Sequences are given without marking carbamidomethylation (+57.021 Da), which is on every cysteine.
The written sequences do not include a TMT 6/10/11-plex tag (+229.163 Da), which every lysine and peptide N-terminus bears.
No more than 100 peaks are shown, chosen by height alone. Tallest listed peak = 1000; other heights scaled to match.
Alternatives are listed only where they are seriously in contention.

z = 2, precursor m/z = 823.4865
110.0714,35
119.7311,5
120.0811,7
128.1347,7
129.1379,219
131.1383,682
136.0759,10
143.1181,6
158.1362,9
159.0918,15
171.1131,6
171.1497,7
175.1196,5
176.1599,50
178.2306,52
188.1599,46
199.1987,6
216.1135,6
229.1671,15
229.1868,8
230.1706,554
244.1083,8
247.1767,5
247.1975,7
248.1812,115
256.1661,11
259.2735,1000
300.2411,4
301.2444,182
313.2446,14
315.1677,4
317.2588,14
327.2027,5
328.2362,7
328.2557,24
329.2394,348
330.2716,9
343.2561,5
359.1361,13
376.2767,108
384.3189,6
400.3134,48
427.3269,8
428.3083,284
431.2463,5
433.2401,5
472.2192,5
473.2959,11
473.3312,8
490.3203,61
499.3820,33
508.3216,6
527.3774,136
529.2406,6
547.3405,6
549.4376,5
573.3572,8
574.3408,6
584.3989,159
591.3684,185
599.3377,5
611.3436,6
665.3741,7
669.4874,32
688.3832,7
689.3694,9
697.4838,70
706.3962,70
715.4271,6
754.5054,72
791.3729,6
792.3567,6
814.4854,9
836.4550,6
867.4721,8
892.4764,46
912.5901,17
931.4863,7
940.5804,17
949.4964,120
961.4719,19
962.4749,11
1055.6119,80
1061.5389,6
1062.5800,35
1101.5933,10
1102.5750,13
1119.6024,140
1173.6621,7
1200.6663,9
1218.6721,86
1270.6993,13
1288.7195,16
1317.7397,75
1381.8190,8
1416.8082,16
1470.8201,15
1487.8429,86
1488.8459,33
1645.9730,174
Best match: VVVGLGWDTNK [99%]
Molecular formula: C70[13C]8H126N16[15N]2O20; Mass error: -1.2 ppm; Cleavages seen: 10 of 10; Organism: Bacillus subtilis; Measured neutral mass: 1644.958 Da; Residues the ladder does not order: none
Labelled peaks:
* 128.13 = reporter ion
* 129.14 = reporter ion
* 131.14 = reporter ion
* 143.12 = internal GL-CO
* 159.09 = immonium W
* 171.11 = internal GL
* 216.11 = internal GW-CO
* 230.17 = intact tag
* 244.11 = internal GW
* 256.17 = internal VVG
* 301.24 = a1
* 327.20 = internal VGLG
* 329.24 = b1
* 359.14 = internal GWD
* 376.28 = y1
* 400.31 = a2
* 428.31 = b2
* 472.22 = internal LGWD
* 473.30 = y2-NH3
* 490.32 = y2
* 499.38 = a3
* 527.38 = b3
* 573.36 = y3-H2O
* 574.34 = y3-NH3
* 584.40 = b4
* 591.37 = y3
* 669.49 = a5
* 688.38 = y4-H2O
* 689.37 = y4-NH3
* 697.48 = b5
* 706.40 = y4
* 754.51 = b6
* 814.49 = prec-H2O++
* 892.48 = y5
* 912.59 = a7
* 931.49 = y6-H2O
* 940.58 = b7
* 949.50 = y6
* 1055.61 = b8
* 1062.58 = y7
* 1101.59 = y8-H2O
* 1102.58 = y8-NH3
* 1119.60 = y8
* 1200.67 = y9-H2O
* 1218.67 = y9
* 1270.70 = b10
* 1317.74 = y10
* 1645.97 = prec

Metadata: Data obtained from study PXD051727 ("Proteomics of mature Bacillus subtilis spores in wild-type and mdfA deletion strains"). The sample under study is from Bacillus subtilis PY79. The sample: strain: PY79; material: mature spores; extract: high pH reversed-phase peptide fraction; fraction: 7. Enzyme: trypsin. What were the spectra measured on? Orbitrap Fusion.